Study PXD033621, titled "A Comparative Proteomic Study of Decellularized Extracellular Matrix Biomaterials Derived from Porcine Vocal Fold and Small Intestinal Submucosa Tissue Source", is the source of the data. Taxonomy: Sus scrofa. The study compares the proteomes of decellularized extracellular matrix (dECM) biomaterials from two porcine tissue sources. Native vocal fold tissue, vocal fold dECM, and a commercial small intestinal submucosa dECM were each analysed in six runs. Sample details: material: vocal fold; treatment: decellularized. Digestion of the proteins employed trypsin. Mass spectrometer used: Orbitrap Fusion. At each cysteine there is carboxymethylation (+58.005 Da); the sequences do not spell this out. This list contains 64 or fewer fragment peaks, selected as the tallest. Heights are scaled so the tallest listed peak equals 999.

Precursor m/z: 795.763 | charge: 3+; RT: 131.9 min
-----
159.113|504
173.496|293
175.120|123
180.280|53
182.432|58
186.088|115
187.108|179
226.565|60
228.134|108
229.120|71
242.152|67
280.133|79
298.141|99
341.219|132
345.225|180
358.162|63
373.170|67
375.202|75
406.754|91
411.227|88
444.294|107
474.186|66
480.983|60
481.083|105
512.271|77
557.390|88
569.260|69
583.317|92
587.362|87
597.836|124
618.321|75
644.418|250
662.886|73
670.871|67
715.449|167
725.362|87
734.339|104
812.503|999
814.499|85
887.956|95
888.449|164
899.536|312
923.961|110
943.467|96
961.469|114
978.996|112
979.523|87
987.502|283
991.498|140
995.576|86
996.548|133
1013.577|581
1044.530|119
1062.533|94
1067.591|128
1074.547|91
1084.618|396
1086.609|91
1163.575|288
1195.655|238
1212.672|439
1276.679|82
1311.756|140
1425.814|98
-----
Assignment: SVDN[Deamidated]GIFVQLVQANSPASLVGLR
Confidence in the match: fairly high, 95%
PTMs: deamidation on N4; Formula: C105H173N29O34; Bond coverage: 15 of 22; Protein match: Syndecan binding protein (SDCBP, A0A8D1PT18); Location: 194-216; Organism: Sus scrofa; Measured neutral mass: 2384.267 Da
Peak annotations: 175.120 [y(1)], 345.225 [y(3)], 444.294 [y(4)], 644.418 [y(6)], 715.449 [y(7)], 812.503 [y(8)], 406.754 [y(8)²⁺], 899.536 [y(9)], 1013.577 [y(10)], 1084.618 [y(11)], 1212.672 [y(12)], 1311.756 [y(13)], 187.108 [b(2)], 474.186 [b(5)], 734.339 [b(7)], 961.469 [b(9)], 1074.547 [b(10)], 995.576 [y(10)-H2O], 996.548 [y(10)-NH3], 1067.591 [y(11)-NH3], 1195.655 [y(12)-NH3], 597.836 [y(12)-H2O²⁺], 569.260 [b(6)-H2O], 943.467 [b(9)-H2O], 159.113 [a(2)], 186.088 [internal AN], 228.134 [internal VQ], 242.152 [internal QL], 341.219 [internal VQL], 375.202 [internal FVQ]